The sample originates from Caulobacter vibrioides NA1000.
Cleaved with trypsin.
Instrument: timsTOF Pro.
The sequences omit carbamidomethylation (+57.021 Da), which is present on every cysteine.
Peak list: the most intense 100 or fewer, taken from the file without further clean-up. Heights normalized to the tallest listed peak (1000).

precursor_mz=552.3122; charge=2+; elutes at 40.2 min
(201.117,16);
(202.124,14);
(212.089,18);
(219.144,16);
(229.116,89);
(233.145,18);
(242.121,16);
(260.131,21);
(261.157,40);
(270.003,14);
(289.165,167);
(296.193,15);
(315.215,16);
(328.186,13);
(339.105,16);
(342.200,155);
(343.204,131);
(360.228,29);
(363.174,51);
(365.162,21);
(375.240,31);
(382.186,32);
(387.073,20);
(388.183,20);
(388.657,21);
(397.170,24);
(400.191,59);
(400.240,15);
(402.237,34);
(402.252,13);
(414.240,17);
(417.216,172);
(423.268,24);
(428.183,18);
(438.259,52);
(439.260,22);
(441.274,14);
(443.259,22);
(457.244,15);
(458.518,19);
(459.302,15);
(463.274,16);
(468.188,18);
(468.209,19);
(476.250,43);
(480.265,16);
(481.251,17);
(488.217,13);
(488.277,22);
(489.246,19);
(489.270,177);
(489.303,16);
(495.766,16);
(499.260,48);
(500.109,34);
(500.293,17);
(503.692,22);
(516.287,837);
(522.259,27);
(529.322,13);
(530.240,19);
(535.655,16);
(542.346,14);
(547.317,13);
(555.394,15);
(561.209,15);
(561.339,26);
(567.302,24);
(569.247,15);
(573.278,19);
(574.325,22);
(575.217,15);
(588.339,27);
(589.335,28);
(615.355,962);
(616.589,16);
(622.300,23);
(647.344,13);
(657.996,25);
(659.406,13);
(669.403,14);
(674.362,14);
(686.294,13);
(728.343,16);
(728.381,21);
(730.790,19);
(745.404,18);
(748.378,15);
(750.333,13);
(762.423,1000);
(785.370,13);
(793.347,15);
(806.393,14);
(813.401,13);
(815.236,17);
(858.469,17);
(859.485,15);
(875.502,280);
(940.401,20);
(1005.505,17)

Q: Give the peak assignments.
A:
762.423 → y7
615.355 → y6
516.287 → y5
875.502 → y8
489.270 → b4
417.216 → y4
289.165 → y3
342.200 → b3
229.116 → b2
400.191 → y4-NH3
438.259 → y8²⁺
499.260 → y5-NH3
261.157 → internal-LF
360.228 → internal-LFV
588.339 → b5
745.404 → y7-NH3
858.469 → y8-NH3
669.403 → b6-H2O

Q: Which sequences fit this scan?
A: DLLFVVQGGR (near certain)

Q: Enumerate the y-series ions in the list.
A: y3, y4, y5, y6, y7 and y8.